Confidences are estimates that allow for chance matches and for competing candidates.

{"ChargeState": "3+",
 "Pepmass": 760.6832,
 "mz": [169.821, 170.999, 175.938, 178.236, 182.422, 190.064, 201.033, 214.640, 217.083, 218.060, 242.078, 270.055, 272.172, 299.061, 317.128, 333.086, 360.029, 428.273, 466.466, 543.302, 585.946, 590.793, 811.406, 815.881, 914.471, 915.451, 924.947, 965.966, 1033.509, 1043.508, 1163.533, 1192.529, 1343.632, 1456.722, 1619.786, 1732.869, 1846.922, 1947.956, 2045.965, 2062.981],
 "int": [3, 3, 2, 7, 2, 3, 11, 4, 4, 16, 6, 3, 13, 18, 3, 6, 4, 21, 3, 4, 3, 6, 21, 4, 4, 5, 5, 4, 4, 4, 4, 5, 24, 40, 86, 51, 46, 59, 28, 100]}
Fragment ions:
y(2) +PR	272.172
y(3) +R	428.273
y(3)(2+)	214.640
y(4) +D	543.302
y(7) +ELE	914.471
y(8) +E	1043.508
y(9)(2+) +H	590.793
y(10) +Y	1343.632
y(11) +L	1456.722
y(12) +Y	1619.786
y(13) +L	1732.869
y(14) +N	1846.922
y(15) +T	1947.956
y(16) +D	2062.981
b(2) +GC(cam)	218.060
b(3) +D	333.086
y(9)-17	1163.533
y(14)-17(2+)	915.451
y(15)-17(2+)	965.966
y(16)-17	2045.965
a(2)	190.064
int DT	217.083
Candidate: GC(cam)DTNLYLYHEELEDRPR (confidence 0.99)
Modified residues: carbamidomethylation on C2
Monoisotopic mass: 2279.0277 Da
Share of listed intensity explained: 83%
Species: Trichoplusia ni
Observed mass: 2279.028 Da
Order not fixed by the main ion series: G1-C2, E12-E14, P17-R18

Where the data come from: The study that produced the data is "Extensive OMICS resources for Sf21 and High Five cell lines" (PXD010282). Species in the dataset: Spodoptera frugiperda and Trichoplusia ni. Sample conditions: strain: High Five; material: cells; extract: tryptic peptides, high pH reversed-phase prefractionated; method: MaxQuant Andromeda peak list, HCD FTMS. The digest was prepared with trypsin. Fragments with a clear isotope pattern were recalculated as singly charged ions.